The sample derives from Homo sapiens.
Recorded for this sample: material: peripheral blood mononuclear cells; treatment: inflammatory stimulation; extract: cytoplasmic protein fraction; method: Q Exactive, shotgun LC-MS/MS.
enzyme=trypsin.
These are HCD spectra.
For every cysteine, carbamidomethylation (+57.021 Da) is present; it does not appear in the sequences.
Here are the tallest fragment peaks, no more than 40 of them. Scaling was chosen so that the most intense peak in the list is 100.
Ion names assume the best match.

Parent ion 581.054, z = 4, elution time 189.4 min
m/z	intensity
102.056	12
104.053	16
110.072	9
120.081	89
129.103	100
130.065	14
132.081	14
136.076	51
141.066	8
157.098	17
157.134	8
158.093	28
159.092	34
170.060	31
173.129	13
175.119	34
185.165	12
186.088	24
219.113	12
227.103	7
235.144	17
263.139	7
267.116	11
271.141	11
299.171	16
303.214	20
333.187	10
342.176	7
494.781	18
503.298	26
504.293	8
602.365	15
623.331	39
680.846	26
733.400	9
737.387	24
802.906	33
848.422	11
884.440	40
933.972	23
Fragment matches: 175.12 y1; 333.19 y3; 235.14 y6³⁺; 494.78 y8²⁺; 623.33 y11²⁺; 680.85 y12²⁺; 737.39 y13²⁺; 802.91 y14²⁺; 884.44 y15²⁺; 933.97 y16²⁺; 157.10 b2; 271.14 b3; 342.18 b4; 158.09 y1-NH3; 129.10 a2; 186.09 internal NA; 263.14 internal VY; 299.17 internal NAI; 102.06 Imm-E; 104.05 Imm-M; 136.08 Imm-Y
Best match: GVNAIVYMIDAADREKIEASR, 99%
Formula: C99H165N29O33S | Monoisotopic mass: 2320.1845 Da | Protein match: ADP-ribosylation factor-like protein 8B (ARL8B, Q9NVJ2) | Position in protein: 88-108 | Protein's organism: Homo sapiens | Measured neutral mass: 2320.187 Da